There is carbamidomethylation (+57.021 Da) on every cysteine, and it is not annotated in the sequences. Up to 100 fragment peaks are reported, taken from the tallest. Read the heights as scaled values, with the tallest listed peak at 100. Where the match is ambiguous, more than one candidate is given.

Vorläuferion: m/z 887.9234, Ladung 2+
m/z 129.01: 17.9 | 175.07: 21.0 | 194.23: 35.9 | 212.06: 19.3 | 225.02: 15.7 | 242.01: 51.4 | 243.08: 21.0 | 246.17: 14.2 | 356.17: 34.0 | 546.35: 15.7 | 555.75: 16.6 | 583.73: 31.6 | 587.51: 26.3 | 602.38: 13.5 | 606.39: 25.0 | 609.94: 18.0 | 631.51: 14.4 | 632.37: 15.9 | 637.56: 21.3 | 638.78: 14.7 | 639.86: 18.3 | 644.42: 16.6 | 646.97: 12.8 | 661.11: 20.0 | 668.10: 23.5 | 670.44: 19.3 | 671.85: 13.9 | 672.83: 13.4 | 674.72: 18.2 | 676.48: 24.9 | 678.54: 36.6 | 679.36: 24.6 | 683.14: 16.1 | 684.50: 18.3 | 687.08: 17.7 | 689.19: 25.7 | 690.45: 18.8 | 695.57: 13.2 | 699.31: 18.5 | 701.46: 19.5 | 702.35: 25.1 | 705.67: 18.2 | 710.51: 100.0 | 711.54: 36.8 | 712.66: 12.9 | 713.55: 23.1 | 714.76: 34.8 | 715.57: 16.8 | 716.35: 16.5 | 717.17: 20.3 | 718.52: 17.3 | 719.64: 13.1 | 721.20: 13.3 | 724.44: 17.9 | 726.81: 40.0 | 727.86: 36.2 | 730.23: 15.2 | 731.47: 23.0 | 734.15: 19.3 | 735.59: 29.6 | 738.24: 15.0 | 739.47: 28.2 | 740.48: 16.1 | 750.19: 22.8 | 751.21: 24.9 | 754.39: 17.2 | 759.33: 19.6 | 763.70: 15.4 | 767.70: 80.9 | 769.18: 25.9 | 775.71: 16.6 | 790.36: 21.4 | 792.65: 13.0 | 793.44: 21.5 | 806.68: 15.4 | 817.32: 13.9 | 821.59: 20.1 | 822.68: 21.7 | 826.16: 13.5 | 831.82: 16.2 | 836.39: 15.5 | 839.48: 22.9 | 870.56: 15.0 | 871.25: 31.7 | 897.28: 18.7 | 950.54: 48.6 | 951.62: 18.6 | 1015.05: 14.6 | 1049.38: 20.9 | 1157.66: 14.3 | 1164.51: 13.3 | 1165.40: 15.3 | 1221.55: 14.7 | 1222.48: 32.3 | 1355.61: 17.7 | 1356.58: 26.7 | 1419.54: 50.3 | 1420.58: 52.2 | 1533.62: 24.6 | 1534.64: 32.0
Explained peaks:
- y1, 175.07
- y2, 246.17
- y5, 602.38
- y6, 689.19
- y7, 836.39
- y8, 950.54
- y9, 1049.38
- y10, 1164.51
- y11, 1221.55
- y13, 1419.54
- y13++, 710.51
- y14, 1533.62
- y14++, 767.70
- b2, 242.01
- b3, 356.17
- b2-NH3, 225.02
- y8 M+1, 951.62
- y13 M+1, 1420.58
Peptide: IQNPTGDVNM(+15.99)SQDLAR (prob. 99%)
Modified residues: oxidation on M10
Precursor error: +0.4 ppm
Intensity explained: 27%
Cleavages seen: 11 of 15
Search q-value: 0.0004
Measured neutral mass: 1773.832 Da

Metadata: Proteolytic enzyme: trypsin. The peptide ions were fragmented by HCD; the mass spectrometer was Orbitrap Fusion. Fragment masses are of low resolution, good to about 0.5 m/z.